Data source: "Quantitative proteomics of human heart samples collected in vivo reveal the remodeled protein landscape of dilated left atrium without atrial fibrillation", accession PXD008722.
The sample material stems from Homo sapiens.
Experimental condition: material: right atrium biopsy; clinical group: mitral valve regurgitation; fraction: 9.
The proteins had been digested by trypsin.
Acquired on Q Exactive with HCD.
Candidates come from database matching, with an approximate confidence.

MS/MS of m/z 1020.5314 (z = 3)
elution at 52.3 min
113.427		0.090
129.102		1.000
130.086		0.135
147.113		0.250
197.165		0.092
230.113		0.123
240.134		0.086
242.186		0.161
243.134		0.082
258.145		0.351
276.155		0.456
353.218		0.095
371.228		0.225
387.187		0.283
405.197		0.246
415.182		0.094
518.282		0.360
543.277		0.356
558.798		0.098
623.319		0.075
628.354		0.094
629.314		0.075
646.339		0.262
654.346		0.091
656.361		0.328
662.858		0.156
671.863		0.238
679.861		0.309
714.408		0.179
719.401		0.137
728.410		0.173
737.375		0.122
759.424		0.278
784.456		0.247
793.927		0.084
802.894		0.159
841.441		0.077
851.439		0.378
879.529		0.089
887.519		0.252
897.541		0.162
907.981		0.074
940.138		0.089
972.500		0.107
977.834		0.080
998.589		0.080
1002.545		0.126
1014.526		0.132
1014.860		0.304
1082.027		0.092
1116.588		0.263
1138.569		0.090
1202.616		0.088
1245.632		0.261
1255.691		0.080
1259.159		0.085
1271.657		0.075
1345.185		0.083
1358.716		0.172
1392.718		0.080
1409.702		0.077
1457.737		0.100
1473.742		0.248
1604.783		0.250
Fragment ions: {"y1 +K": 147.113, "b11": 1245.632, "b11^2+": 623.319, "b12 +L": 1358.716, "b12^2+": 679.861, "b13 +D": 1473.742, "b13^2+": 737.375, "b15^2+ +EV": 851.439, "b16^2+ +L": 907.981, "y1-18": 129.102, "y1-17": 130.086, "p-18^3+": 1014.526, "p-17^3+": 1014.860}
Candidate sequences:
  VVGW[+31.9898]RSGVEKDLDEVLQTHSVFVNVSK: 35%
Neutral mass: 3058.572 Da